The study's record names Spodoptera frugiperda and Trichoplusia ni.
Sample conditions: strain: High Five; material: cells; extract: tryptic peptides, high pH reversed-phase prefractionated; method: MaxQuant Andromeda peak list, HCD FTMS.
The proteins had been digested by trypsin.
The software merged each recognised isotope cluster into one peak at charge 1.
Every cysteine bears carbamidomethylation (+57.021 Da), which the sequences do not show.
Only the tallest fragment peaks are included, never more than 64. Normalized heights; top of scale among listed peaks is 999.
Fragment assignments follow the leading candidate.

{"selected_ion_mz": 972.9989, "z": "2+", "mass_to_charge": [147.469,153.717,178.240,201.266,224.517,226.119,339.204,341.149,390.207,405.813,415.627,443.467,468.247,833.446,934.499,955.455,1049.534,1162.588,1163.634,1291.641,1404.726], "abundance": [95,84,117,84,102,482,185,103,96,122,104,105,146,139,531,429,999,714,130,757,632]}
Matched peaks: 390.207 (y3), 833.446 (y7), 934.499 (y8), 1049.534 (y9), 1162.588 (y10), 1291.641 (y11), 1404.726 (y12), 226.119 (int PQ)
Sequence: SIDPQLELN[Deamidated]TTQTLSQR
Confidence: 90%
Molecular formula: C81H137N23O32 | Bond coverage: 7 of 16 | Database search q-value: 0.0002 | Organism: Trichoplusia ni